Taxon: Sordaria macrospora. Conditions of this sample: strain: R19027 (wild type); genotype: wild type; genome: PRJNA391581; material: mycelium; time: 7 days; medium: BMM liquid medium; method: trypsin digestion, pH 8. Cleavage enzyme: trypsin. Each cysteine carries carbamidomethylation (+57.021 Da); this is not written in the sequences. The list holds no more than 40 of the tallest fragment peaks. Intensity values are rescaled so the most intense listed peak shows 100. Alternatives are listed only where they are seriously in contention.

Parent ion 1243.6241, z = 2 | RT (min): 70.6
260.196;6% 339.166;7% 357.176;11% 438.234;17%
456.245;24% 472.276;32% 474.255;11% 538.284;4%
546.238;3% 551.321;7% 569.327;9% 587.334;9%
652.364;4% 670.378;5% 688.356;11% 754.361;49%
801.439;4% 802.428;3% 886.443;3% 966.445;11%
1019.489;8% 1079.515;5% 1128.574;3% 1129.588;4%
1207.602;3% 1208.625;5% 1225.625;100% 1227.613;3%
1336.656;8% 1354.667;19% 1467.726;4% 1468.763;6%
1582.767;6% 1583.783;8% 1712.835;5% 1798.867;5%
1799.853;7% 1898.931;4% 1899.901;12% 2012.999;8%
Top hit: TATTVITSEDIEPPTEITDPDLK (99%)
Chemical formula: C107H176N24O43; Precursor error: +0.5 ppm; Share of listed intensity explained: 68%; Protein match: Serine/threonine-protein phosphatase (SMACR_08534, A0A8S8ZI02); Position in protein: 94-116; Organism: Sordaria macrospora; Observed mass: 2485.234 Da
Explained peaks:
y2 260.196
b4-H2O 357.176
b5-H2O 456.245
y4 472.276
b5 474.255
int. PPTEI 538.284
b6-H2O 569.327
b6 587.334
b7-H2O 670.378
y6 688.356
y7 801.439
b9-H2O 886.443
b10 1019.489
y10 1128.574
y11-H2O 1207.602
y11 1225.625
y12-H2O 1336.656
y12 1354.667
y14 1582.767
y14 13C 1583.783
b17 1798.867
y17 1899.901
y18 2012.999